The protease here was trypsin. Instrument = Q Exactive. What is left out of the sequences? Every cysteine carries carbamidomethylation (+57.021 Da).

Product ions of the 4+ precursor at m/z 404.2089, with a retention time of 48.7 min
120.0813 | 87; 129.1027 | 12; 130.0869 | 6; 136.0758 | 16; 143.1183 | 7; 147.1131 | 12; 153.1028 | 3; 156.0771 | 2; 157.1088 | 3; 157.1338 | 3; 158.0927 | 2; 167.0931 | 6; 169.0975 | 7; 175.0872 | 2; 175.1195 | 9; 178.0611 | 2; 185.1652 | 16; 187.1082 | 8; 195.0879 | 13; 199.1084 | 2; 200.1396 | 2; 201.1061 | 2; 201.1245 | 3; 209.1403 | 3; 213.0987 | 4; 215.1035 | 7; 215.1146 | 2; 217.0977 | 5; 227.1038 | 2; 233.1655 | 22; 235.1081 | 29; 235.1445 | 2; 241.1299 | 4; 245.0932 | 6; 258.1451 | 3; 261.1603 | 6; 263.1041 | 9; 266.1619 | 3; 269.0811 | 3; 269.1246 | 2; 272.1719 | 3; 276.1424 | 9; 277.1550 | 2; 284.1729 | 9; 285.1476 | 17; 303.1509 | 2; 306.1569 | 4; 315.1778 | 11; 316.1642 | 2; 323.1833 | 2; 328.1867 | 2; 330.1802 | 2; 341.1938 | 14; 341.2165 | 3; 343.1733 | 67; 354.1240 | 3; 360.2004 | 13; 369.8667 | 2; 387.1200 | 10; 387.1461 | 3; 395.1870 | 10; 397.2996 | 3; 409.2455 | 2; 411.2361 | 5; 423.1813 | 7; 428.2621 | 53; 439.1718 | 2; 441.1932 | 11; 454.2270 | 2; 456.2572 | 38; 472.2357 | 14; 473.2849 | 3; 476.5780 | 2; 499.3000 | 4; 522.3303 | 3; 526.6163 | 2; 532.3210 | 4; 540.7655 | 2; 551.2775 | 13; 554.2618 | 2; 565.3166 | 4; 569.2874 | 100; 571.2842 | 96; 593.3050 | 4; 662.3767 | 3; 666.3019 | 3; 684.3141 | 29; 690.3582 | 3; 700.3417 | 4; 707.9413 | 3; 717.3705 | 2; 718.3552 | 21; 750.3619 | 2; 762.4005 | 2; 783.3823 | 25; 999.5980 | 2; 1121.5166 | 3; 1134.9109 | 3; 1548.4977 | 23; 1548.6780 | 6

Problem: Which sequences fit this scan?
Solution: REGIDFIVDPMGHK
Probability correct: 99%

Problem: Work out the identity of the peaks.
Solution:
120.0813,Imm-F
129.1027,y1-H2O
130.0869,y1-NH3
147.1131,y1
167.0931,GH-CO internal
187.1082,VD-CO internal
195.0879,GH internal
215.1035,VD internal
233.1655,FI-CO internal
235.1081,DF-CO internal
261.1603,FI internal
263.1041,DF internal
266.1619,y2-H2O
269.1246,b2-NH3
284.1729,y2
285.1476,y5^2
315.1778,a3
323.1833,y3-H2O
328.1867,IVD internal
341.1938,y3
343.1733,b3
423.1813,PMGH internal
428.2621,a4
454.2270,y4-H2O
456.2572,b4
472.2357,y4
554.2618,b5-NH3
569.2874,y5
571.2842,b5
666.3019,y6-H2O
684.3141,y6
690.3582,a6
700.3417,b6-H2O
718.3552,b6
783.3823,y7

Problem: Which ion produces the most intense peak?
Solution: Identity of m/z 569.2874: y5 - the last 5 residues (PMGHK), charge 1+.

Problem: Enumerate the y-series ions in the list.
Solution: y1, y2, y3, y4, y5, y6 and y7.